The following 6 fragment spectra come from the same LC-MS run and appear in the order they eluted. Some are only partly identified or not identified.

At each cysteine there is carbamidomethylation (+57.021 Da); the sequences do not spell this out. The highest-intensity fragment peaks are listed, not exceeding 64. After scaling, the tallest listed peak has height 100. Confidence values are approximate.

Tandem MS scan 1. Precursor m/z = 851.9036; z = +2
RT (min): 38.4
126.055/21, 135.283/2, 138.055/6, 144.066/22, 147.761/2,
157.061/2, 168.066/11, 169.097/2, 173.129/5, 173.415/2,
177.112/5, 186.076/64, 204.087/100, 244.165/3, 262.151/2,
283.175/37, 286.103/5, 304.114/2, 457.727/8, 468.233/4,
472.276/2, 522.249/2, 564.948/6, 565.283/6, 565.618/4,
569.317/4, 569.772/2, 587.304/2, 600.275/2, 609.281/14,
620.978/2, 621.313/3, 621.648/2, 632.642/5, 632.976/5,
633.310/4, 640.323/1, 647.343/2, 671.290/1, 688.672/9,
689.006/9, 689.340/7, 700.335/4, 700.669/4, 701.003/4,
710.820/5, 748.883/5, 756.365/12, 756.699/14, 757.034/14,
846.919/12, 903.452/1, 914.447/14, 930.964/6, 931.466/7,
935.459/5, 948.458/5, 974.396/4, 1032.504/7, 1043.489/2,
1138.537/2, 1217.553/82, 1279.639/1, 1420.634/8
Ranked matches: no peptide assigned
Neutral mass: 1701.793 Da

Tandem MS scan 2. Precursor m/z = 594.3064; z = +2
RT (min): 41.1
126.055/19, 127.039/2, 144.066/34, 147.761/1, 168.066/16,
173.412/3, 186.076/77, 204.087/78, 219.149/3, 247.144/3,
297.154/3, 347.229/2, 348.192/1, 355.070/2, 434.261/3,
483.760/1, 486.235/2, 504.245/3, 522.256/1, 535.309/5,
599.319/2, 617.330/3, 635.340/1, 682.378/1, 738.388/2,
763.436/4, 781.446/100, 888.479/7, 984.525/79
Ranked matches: no confident match
Neutral mass: 1186.598 Da

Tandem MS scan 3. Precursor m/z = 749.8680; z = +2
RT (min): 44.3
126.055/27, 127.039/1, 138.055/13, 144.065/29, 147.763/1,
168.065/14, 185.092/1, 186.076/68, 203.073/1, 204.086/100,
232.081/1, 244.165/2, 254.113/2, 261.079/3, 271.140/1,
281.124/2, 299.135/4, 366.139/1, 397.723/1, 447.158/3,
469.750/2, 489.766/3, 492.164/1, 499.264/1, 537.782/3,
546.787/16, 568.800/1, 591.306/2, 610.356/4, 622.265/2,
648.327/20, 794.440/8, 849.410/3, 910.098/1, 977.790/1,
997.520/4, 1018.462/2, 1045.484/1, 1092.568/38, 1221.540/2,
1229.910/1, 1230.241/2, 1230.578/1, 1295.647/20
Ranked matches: unknown
Neutral mass: 1497.721 Da

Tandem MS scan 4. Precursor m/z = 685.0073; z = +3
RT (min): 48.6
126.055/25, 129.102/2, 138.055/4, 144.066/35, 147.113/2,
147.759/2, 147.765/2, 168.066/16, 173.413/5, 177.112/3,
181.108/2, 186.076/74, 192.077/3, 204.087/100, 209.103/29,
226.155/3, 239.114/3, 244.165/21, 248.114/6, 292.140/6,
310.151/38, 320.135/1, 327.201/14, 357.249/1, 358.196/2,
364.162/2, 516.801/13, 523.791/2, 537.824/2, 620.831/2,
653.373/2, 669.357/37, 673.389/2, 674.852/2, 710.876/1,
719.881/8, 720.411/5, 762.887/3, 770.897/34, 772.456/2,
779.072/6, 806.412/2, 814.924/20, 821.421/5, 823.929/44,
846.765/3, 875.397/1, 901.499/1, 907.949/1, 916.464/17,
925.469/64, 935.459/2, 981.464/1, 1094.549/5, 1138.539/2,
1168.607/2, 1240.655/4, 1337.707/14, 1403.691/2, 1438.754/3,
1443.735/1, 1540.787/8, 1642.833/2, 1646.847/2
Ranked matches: no confident match
Neutral mass: 2052.000 Da

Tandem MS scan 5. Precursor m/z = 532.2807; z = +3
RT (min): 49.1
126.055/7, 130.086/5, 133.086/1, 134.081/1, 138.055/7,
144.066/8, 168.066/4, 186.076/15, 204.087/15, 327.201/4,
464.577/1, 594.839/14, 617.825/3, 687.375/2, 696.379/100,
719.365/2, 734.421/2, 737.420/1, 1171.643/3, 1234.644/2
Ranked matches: unidentified
Neutral mass: 1593.820 Da

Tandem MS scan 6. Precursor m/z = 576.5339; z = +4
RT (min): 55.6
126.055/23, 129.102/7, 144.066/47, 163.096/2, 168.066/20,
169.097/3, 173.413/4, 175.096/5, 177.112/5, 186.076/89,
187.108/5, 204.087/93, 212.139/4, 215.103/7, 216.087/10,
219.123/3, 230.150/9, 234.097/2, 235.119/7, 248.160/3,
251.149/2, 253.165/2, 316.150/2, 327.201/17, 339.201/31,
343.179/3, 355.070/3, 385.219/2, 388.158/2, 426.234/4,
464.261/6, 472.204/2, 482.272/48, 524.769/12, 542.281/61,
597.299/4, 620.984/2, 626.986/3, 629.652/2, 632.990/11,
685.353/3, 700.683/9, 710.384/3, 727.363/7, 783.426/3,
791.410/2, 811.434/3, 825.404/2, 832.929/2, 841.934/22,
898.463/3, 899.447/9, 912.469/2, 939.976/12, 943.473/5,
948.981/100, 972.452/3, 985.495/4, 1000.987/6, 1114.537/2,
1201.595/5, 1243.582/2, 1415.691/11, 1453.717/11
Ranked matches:
- VDTKPLEES(+203.08)S(+203.08)TLDPHTK, probability 30%
Neutral mass: 2302.106 Da
Peak assignments: 129.102: y1-18, 187.108: a2, 215.103: b2, 230.150: y2-18, 248.160: y2, 316.150: b3, 385.219: y3, 426.234: b4-18, 464.261: y4-18, 482.272: y4, 597.299: y5, 710.384: y6, 783.426: b7, 811.434: y7, 912.469: b8

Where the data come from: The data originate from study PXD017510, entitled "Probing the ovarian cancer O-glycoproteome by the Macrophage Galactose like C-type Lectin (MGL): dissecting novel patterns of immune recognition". Species of origin: Homo sapiens. Digestion was done with trypsin. Fragment spectra were generated by HCD and measured on Orbitrap Fusion.